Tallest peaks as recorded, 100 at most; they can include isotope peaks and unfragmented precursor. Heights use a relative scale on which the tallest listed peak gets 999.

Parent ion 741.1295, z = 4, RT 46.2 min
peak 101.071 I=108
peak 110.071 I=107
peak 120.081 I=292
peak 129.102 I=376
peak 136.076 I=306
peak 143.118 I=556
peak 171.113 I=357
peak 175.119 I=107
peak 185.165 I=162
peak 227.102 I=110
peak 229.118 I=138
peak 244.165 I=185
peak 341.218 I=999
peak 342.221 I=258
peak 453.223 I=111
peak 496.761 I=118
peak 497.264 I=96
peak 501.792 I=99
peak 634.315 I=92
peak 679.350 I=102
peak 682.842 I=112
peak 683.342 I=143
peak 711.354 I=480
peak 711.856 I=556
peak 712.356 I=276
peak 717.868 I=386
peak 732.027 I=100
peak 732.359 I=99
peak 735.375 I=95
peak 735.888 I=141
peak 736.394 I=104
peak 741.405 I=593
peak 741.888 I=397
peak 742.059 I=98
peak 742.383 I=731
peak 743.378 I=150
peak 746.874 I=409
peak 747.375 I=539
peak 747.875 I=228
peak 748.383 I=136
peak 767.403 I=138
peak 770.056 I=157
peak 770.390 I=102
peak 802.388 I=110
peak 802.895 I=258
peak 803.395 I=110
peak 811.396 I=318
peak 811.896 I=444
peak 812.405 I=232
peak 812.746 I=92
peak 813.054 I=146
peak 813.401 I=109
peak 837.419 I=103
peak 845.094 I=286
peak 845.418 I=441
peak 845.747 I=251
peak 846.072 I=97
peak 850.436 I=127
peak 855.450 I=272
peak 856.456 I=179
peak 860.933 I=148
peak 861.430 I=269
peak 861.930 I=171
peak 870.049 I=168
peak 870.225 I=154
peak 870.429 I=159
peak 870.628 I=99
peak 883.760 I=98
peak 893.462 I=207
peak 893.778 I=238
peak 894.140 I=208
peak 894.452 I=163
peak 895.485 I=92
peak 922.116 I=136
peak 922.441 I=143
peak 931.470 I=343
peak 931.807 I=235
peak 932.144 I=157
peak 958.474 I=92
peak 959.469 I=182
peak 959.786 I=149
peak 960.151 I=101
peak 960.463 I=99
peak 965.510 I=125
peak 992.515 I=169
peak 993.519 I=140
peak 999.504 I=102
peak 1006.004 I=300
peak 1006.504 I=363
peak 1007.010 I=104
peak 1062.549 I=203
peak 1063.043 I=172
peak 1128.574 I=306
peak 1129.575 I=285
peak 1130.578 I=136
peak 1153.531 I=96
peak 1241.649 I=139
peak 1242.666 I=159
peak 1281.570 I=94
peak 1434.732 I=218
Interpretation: AVIDQYFKYLVEAGGSDLHLSEGQPPK
Probability: 99%
Other candidates: -
Mods: none | Molecular formula: C135H205N33O42 | Precursor mass error: -1.0 ppm | Bonds covered: 13 of 26 | From protein: Twitching motility protein (Amuc_0166, B2ULW6) | Location: 2-28 | Observed mass: 2960.489 Da
Explained peaks: 101.071: imm Q; 110.071: imm H; 120.081: imm F; 129.102: y1-H2O; 136.076: imm Y; 143.118: a2; 171.113: b2; 244.165: y2; 341.218: y3; 342.221: y3 iso1; 496.761: y9++; 497.264: y9++ iso1; 682.842: y13++; 683.342: y13++ iso1; 711.354: y14++; 711.856: y14++ iso1; 712.356: y14++ iso2; 746.874: y15++; 747.375: y15++ iso1; 747.875: y15++ iso2; 748.383: y15++ iso3; 802.388: y16-H2O++; 811.396: y16++; 811.896: y16++ iso1; 812.405: y16++ iso2; 837.419: b7; 855.450: y8; 856.456: y8 iso1; 860.933: y17++; 861.430: y17++ iso1; 861.930: y17++ iso2; 965.510: b8; 992.515: y9; 993.519: y9 iso1; 1128.574: b9; 1129.575: b9 iso1; 1130.578: b9 iso2; 1241.649: b10

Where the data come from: The sample was obtained from Akkermansia muciniphila ATCC BAA-835. Conditions of this sample: strain: MucT (ATCC BAA-835); material: cells; medium: basal medium; treatment: vehicle control; time: 21 h. Protein cleavage by trypsin. Spectra were acquired by HCD fragmentation; the instrument was Orbitrap Exploris 480.